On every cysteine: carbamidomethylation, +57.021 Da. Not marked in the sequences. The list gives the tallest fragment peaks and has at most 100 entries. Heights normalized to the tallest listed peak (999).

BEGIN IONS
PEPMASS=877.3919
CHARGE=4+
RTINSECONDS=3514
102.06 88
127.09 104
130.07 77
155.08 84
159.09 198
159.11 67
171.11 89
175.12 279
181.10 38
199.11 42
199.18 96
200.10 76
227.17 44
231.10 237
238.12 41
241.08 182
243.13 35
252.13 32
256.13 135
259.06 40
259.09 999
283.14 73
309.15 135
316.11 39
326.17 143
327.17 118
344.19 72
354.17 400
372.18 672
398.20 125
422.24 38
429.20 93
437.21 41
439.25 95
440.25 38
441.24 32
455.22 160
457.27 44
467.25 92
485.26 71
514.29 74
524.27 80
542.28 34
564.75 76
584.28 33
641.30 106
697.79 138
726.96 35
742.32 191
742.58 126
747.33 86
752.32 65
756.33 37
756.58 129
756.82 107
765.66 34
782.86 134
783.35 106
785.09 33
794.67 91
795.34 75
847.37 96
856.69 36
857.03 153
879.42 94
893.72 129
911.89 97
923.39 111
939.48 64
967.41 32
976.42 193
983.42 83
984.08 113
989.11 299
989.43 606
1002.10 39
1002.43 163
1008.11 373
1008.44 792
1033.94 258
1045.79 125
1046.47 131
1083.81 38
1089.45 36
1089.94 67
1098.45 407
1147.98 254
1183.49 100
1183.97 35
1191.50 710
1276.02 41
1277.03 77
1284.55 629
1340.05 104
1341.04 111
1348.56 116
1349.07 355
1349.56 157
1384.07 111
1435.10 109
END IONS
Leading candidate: EELLGPTAQWSVEDEEEAVHEQCQHERDR
Probability correct: 99%
Mods: only the fixed ones; Bond coverage: 20 of 28; Protein match: Lymphocyte-specific protein 1 (LSP1, P33241); Protein's organism: Homo sapiens; Observed mass: 3505.538 Da
Fragment matches: 259.09 = b2+ | 1008.44 = y25+++ iso1 | 1191.50 = y19++ | 372.18 = b3+ | 1284.55 = y20++ | 1098.45 = y17++ | 354.17 = b3-H2O+ | 1008.11 = y25+++ | 989.11 = y24+++ | 175.12 = y1+ | 1033.94 = y16++ | 1147.98 = y18++ | 231.10 = a2+ | 159.09 = imm. W | 976.42 = y15++ | 241.08 = b2-H2O+ | 697.79 = y10++ | 256.13 = internal GPT | 782.86 = y12++ | 398.20 = internal PTAQ | 1045.79 = y26+++ | 327.17 = internal GPTA | 1348.56 = y21++ | 1384.07 = y22++ | 127.09 = internal GP-CO | 1340.05 = y21-NH3++ | 911.89 = y14++ | 847.37 = y13++ | 199.18 = internal LL-CO | 429.20 = internal EEAV | 467.25 = b4-H2O+ | 794.67 = y19+++ | 171.11 = internal LG | 102.06 = a1+ | 747.33 = y11++ | 155.08 = internal GP | 983.42 = y7-NH3+ | 524.27 = b5-H2O+ | 200.10 = internal AQ | 564.75 = y8++ | 514.29 = a5+ | 485.26 = b4+ | 1089.94 = y17-NH3++ | 939.48 = b9+ | 457.27 = a4+ | 227.17 = internal LL | 199.11 = internal PT | 437.21 = internal EAVH | 1276.02 = y20-NH3++ | 238.12 = y5+++ | 181.10 = internal PT-H2O | 856.69 = y20+++ | 1089.45 = y17-H2O++ | 243.13 = internal EL | 542.28 = b5+ | 765.66 = y18+++ | 584.28 = internal PTAQW | 967.41 = y15-H2O++

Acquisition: Taxonomy: Homo sapiens. Conditions of this sample: extract: whole proteome; method: triplex SILAC (light/medium/heavy), basic reversed-phase fractionation, Q Exactive; silac mix: light lenalidomide 1 uM, medium lenalidomide 10 uM, heavy DMSO; fraction: 09. The proteins were cleaved with trypsin. MS2 fragmentation method: HCD.